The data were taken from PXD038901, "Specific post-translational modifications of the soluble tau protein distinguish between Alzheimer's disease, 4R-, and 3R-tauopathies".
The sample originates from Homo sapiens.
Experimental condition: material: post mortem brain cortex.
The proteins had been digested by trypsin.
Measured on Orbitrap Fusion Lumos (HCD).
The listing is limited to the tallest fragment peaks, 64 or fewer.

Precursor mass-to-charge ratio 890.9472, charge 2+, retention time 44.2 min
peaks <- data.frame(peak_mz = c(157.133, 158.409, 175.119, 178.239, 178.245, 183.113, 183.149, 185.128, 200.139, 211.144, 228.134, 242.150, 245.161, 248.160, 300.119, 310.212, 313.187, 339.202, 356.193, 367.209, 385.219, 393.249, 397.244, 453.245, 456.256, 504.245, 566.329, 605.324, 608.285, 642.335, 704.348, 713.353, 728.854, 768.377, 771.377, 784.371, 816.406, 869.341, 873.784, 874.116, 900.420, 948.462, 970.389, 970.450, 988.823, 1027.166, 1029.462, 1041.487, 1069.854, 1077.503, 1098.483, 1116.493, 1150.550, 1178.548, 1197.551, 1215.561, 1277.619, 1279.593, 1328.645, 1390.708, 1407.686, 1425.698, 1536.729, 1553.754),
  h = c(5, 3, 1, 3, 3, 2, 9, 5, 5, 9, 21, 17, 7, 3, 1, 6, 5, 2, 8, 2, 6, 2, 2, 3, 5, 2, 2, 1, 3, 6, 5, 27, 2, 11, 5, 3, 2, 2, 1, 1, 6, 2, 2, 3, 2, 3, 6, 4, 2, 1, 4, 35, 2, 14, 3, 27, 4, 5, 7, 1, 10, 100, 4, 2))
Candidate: (+43.01)-ALQPIVSEEEWAHTK (fairly high)
Elemental formula: C79H121N21O26
Theoretical neutral mass: 1779.8792 Da
Precursor error: +0.4 ppm
Backbone bonds with an ion: 12 of 14
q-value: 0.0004
Protein: Carnitine O-acetyltransferase (CRAT, P43155)
Location: 53-67
Protein's organism: Homo sapiens
Observed mass: 1779.880 Da
Labelled peaks: 183.149: internal PI-CO | 200.139: a2+ | 211.144: internal PI | 228.134: b2+ | 242.150: internal LQ | 248.160: y2+ | 310.212: internal PIV | 339.202: internal LQP | 356.193: b3+ | 367.209: y3-H2O+ | 385.219: y3+ | 397.244: internal PIVS | 453.245: b4+ | 456.256: y4+ | 566.329: b5+ | 608.285: y10++ | 642.335: y5+ | 704.348: y12-H2O++ | 713.353: y12++ | 768.377: y13-H2O++ | 771.377: y6+ | 900.420: y7+ | 1029.462: y8+ | 1098.483: y9-H2O+ | 1116.493: y9+ | 1197.551: y10-H2O+ | 1215.561: y10+ | 1328.645: y11+ | 1407.686: y12-H2O+ | 1425.698: y12+ | 1536.729: y13-NH3+ | 1553.754: y13+